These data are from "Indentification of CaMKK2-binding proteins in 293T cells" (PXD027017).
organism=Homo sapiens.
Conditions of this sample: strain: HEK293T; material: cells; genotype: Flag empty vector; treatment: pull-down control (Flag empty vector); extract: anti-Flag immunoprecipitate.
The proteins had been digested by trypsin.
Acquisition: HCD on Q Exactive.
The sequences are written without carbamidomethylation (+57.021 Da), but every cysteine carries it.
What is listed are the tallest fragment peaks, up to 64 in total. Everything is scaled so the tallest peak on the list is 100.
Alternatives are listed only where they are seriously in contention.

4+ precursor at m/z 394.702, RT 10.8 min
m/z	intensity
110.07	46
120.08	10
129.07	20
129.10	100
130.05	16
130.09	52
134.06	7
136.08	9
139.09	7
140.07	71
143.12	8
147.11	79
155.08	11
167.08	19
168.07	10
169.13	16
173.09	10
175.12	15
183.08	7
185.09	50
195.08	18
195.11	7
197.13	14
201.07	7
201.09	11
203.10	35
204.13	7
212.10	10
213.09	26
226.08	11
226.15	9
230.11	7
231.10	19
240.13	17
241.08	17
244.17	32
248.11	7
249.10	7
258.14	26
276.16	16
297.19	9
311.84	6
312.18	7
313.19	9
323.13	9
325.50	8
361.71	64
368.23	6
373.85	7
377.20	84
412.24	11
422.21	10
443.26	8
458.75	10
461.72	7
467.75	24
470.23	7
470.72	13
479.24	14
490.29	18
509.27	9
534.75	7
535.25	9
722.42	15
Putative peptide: KKQEAEENEITEK (confidence 99%)
Modified residues: none
Calculated monoisotopic mass: 1574.7788 Da
Share of listed intensity explained: 36%
Cleavages seen: 7 of 12
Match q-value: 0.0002
Protein match: Ubiquitin carboxyl-terminal hydrolase 8 (USP8, P40818)
Protein positions: 505-517
Protein's organism: Homo sapiens
Neutral mass: 1574.779 Da
Residues whose order the peaks leave open: Q3-E7
Peak assignments:
* 129.10 = b2(2+)
* 130.09 = y1-NH3
* 147.11 = y1
* 258.14 = y2-H2O
* 276.16 = y2
* 368.23 = b3-NH3
* 377.20 = y3
* 422.21 = b7(2+)
* 470.23 = b8-H2O(2+)
* 470.72 = b8-NH3(2+)
* 479.24 = b8(2+)
* 490.29 = y4
* 534.75 = b9-H2O(2+)
* 535.25 = b9-NH3(2+)